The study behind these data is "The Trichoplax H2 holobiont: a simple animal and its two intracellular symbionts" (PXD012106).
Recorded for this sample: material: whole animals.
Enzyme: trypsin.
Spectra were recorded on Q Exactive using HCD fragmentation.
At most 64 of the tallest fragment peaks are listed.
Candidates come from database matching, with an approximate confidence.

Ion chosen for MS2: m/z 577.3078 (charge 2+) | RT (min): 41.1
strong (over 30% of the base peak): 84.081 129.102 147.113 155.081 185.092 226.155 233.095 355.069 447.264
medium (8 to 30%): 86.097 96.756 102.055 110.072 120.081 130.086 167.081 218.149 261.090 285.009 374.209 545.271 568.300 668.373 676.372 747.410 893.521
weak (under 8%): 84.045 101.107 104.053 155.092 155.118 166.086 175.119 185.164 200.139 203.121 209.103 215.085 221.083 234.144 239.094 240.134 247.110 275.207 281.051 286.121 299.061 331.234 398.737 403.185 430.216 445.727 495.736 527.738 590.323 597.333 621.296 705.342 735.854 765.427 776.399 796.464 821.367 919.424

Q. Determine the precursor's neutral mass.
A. In daltons, 1152.601, from (m/z − 1.00728) × 2.

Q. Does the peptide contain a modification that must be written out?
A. Modifications to report: none.

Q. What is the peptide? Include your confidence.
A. EMPKAHEIAK
Reliability: 0.99
Also possible: -

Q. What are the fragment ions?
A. 147.113 [y1], 218.149 [y2], 331.234 [y3], 597.333 [y5], 668.373 [y6], 796.464 [y7], 398.737 [y7++], 893.521 [y8], 447.264 [y8++], 261.090 [b2], 129.102 [y1-H2O], 130.086 [y1-NH3], 200.139 [y2-H2O], 403.185 [b7-H2O++], 495.736 [b9-NH3++], 102.055 [a1], 233.095 [a2], 568.300 [precursor-H2O++], 209.103 [internal AH], 226.155 [internal PK], 676.372 [internal PKAHEI], 84.045 [immonium E-H2O], 84.081 [immonium K-NH3], 86.097 [immonium L/I], 101.107 [immonium K], 104.053 [immonium M], 110.072 [immonium H]

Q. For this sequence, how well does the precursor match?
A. The calculated m/z comes out at 577.3053, for an error of +4.3 ppm.

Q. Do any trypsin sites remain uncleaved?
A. The sequence shows 1: after K4.